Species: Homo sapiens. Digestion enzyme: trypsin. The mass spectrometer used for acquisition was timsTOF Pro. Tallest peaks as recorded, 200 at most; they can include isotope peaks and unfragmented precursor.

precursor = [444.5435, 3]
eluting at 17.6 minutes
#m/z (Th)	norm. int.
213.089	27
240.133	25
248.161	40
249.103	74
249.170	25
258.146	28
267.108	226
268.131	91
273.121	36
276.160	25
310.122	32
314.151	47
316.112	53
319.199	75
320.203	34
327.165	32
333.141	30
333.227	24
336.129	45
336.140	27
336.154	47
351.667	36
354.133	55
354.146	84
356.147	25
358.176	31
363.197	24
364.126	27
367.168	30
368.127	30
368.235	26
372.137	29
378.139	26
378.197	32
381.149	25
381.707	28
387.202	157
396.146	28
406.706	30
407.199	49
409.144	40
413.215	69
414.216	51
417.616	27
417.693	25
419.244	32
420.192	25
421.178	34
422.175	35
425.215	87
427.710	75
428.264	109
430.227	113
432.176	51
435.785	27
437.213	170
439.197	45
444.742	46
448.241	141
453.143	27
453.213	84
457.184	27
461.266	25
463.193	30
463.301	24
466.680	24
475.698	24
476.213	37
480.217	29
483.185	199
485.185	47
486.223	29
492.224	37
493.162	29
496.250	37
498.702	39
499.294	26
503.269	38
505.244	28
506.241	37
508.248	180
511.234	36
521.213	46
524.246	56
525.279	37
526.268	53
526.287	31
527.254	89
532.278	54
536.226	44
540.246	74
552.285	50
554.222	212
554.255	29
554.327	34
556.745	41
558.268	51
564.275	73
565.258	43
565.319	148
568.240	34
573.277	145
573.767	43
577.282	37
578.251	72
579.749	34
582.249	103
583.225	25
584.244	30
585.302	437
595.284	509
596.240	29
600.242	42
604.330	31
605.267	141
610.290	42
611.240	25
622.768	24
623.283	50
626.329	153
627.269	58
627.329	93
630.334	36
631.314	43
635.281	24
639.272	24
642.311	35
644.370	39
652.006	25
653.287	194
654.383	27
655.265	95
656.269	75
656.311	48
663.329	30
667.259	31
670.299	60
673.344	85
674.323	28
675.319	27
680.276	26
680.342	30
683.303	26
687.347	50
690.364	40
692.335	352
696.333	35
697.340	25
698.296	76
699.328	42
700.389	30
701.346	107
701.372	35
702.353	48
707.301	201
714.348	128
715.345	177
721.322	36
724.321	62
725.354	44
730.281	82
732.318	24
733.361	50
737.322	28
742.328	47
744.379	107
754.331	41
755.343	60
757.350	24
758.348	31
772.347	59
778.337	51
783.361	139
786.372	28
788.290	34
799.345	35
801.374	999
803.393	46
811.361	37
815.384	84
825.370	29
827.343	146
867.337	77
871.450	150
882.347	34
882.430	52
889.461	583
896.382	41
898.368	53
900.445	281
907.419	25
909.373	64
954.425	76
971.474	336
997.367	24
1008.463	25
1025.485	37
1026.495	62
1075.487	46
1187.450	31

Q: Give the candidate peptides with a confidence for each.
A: WC(pam)AVSEHEATK (confidence 99%)

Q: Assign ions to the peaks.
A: y2 (248.161) | y3 (319.199) | y4 (448.241) | y5 (585.302) | y6 (714.348) | y7 (801.374) | y8 (900.445) | y9 (971.474) | y10++ (573.277) | b3 (432.176) | y4-H2O (430.227) | y6-H2O (696.333) | y7-H2O (783.361) | y8-H2O (882.430) | b10-H2O++ (584.244) | a2 (333.141) | internal AVS (258.146) | internal HEAT (439.197) | internal VSEH (453.213) | internal SEHE (483.185) | y3 isotope (320.203) | y6-H2O isotope (697.340)